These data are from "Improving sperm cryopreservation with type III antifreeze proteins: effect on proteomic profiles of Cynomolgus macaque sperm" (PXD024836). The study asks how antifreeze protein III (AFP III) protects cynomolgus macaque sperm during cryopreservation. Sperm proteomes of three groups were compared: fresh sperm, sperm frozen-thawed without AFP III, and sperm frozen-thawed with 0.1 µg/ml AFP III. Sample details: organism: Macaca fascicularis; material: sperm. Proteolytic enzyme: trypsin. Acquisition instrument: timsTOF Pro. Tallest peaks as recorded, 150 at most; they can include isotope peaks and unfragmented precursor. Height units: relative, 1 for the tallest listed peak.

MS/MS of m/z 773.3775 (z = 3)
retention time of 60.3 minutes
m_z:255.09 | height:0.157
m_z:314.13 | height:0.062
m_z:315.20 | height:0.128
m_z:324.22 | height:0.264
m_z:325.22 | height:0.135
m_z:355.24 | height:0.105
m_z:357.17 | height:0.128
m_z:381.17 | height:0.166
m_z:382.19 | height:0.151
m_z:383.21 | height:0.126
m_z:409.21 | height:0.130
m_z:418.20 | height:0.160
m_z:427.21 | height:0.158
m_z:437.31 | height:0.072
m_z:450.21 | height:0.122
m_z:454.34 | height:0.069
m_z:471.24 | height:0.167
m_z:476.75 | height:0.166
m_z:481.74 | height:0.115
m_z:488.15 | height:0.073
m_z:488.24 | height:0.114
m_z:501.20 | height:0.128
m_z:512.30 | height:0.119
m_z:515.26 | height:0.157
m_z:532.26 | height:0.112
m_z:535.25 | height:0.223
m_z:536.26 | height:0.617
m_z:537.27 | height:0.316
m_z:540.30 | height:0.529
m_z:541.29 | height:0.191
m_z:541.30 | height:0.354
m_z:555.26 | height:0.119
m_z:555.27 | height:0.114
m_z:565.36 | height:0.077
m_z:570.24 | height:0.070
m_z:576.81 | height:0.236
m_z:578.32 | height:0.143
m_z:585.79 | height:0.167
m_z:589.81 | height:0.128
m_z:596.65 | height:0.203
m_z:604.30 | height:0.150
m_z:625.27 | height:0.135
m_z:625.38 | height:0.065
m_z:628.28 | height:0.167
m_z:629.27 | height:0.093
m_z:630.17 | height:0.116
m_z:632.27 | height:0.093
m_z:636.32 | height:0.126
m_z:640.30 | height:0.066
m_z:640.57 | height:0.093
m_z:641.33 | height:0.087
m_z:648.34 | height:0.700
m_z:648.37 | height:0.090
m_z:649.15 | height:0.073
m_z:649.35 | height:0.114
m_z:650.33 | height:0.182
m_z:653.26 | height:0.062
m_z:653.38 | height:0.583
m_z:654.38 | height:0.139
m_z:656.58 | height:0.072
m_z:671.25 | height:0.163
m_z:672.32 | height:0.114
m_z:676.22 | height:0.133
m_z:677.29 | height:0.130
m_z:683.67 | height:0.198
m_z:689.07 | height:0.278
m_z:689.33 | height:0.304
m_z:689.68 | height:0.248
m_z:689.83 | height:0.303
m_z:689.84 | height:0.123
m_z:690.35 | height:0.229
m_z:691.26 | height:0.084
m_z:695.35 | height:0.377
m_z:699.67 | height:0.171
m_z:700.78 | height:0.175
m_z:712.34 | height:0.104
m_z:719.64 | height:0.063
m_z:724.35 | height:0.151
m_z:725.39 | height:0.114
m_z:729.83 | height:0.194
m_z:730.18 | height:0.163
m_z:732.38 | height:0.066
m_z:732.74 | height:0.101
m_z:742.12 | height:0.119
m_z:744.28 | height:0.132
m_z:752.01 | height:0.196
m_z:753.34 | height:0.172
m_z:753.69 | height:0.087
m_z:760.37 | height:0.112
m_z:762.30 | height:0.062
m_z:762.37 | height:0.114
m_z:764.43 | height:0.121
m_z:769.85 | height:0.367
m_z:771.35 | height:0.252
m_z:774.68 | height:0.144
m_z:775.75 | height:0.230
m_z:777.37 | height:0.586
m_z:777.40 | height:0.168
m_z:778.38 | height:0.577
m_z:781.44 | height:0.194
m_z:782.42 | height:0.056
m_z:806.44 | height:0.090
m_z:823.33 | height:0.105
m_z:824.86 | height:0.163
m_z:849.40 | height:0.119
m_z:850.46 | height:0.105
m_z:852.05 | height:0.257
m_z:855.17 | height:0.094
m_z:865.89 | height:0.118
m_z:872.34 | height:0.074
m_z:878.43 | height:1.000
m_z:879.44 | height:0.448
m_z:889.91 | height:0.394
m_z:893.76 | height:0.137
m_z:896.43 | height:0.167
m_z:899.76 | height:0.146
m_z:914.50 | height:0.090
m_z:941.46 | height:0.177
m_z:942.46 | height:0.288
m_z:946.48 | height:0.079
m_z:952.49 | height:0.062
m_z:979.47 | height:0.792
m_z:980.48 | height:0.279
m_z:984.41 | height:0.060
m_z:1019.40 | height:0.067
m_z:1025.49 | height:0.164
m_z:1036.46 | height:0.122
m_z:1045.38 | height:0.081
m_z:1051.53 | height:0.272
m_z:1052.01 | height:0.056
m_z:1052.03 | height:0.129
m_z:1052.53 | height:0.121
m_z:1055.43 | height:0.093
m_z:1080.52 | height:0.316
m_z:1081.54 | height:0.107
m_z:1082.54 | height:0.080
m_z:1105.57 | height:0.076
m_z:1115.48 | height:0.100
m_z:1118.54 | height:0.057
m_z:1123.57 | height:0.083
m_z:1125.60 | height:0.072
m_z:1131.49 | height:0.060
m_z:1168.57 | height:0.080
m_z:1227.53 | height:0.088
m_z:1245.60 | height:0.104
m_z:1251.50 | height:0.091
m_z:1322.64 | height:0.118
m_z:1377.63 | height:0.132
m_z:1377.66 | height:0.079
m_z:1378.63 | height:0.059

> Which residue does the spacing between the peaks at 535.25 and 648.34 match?
The residue mass of leucine or isoleucine (L/I) is 113.08, which matches the gap of 113.09.

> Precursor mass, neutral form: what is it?
(m/z − 1.00728) × 3 = 2317.111 Da.

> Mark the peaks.
314.13 [b3], 324.22 [int. PLL], 325.22 [int. PLL iso1], 409.21 [b4-H2O], 427.21 [b4], 437.31 [int. PLLL], 512.30 [a5], 515.26 [int. LLQC[+57.0215]], 532.26 [y9-NH3++], 535.25 [y4], 540.30 [b5], 541.30 [b5 iso1], 625.38 [a6], 648.34 [y5], 649.35 [y5 iso1], 653.38 [b6], 689.33 [y12++], 725.39 [int. PLLLQC[+57.0215]], 760.37 [y6-NH3], 777.40 [y6], 781.44 [b7], 824.86 [y14-NH3++], 878.43 [y7], 879.44 [y7 iso1], 889.91 [y15++], 941.46 [b8], 979.47 [y8], 980.48 [y8 iso1], 1051.53 [y18++], 1052.03 [y18++ iso1], 1052.53 [y18++ iso2], 1080.52 [y9], 1322.64 [b12-NH3], 1377.66 [y12]

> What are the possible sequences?
- SEPLLLQC[+57.0215]PEATTTELSLC[+57.0215]R: 0.99

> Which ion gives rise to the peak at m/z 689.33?
At m/z 689.33: y12++, corresponding to the last 12 residues (PEATTTELSLCR), charge 2+.

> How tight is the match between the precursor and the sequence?
Calculated m/z 773.3837 implies an error of -8.1 ppm.